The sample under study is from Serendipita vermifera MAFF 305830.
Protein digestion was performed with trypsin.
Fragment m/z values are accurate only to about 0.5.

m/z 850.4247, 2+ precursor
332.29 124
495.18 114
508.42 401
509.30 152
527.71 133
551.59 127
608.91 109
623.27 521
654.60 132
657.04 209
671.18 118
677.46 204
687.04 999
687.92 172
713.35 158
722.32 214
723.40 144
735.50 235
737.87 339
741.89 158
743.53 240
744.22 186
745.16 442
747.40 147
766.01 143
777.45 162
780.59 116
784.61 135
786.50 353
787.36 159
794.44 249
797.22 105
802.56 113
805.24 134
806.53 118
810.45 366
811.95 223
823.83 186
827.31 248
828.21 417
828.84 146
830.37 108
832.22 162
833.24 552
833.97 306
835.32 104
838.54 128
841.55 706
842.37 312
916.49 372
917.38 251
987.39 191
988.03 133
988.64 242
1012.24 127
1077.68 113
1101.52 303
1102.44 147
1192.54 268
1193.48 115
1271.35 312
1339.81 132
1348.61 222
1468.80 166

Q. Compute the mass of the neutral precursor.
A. The value is 1698.835 Da, the product of (m/z − 1.00728) and 2.

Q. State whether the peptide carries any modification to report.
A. No, none to report.

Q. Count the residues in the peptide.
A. Residues: 16.

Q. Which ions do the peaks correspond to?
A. 508.42 -> y4+ | 623.27 -> y5+ | 722.32 -> y6+ | 916.49 -> y8+ | 987.39 -> y9+ | 1101.52 -> y10+ | 551.59 -> y10++ | 1271.35 -> y12+ | 687.04 -> y13++ | 713.35 -> b7+ | 784.61 -> b8+ | 1077.68 -> b11+ | 1192.54 -> b12+ | 1339.81 -> b13+ | 1468.80 -> b14+ | 841.55 -> prec-H2O++ | 509.30 -> y4+ iso1 | 917.38 -> y8+ iso1 | 1102.44 -> y10+ iso1 | 1193.48 -> b12+ iso1

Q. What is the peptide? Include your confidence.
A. IVDTGINAGHVDFEGR, probability 99%

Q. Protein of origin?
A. Peptidase S8/S53 domain-containing protein (M408DRAFT_21628, A0A0C3BH50), residues 160 to 175.

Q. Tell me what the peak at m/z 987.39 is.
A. The signal at m/z 987.39 is annotated y9+: the last 9 residues (AGHVDFEGR), charge 1+.

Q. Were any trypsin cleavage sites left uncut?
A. Missed cleavages: none.

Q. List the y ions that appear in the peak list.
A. y4, y5, y6, y8, y9, y10, y12 and y13.